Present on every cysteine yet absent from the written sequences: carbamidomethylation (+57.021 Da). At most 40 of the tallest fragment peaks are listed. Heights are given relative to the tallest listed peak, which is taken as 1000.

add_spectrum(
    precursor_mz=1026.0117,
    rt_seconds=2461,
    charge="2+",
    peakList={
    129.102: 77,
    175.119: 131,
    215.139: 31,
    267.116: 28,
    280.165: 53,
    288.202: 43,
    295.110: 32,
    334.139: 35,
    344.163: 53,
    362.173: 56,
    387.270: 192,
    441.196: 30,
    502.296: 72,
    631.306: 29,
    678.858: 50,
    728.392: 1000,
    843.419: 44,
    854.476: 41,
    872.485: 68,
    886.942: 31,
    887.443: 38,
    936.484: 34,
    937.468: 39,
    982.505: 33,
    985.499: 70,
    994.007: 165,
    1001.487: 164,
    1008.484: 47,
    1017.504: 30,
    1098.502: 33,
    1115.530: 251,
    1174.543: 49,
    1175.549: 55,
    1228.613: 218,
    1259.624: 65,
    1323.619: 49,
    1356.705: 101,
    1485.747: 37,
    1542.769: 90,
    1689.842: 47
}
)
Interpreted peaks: 175.119 [y(1)]; 215.139 [b(2)]; 267.116 [int(M[Oxidation]F-28)]; 288.202 [y(2)]; 295.110 [int(M[Oxidation]F)]; 334.139 [int(FGE)]; 344.163 [b(3)-18]; 362.173 [b(3)]; 387.270 [y(3)]; 441.196 [int(PEDV)]; 502.296 [y(4)]; 631.306 [b(6)-64]; 678.858 [y(12)^2]; 728.392 [y(6)]; 843.419 [y(7)]; 872.485 [b(8)-64]; 936.484 [b(8)]; 994.007 [p-64^2]; 1001.487 [y(9)]; 1098.502 [y(10)-17]; 1115.530 [y(10)]; 1228.613 [y(11)]; 1259.624 [b(12)-64]; 1323.619 [b(12)]; 1356.705 [y(12)]; 1485.747 [y(13)]; 1542.769 [y(14)]; 1689.842 [y(15)]
Best match: LTM[Oxidation]FGEKLNGTDPEDVIR [confident]
PTMs: oxidation on M3 | Chemical formula: C88H143N23O31S | Calculated mass: 2050.0041 Da | Share of listed intensity explained: 85% | Bond coverage: 14 of 17 | Residues the ladder does not order: L1-T2, G10-T11, P13-E14

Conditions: Material from Homo sapiens was analysed. Conditions of this sample: clinical group: histologically normal; time: fetal; material: heart; extract: basic reversed-phase peptide fractionation; method: basic reversed-phase fractionation, LTQ Orbitrap Elite; fraction: 08. Fragmentation was done with HCD.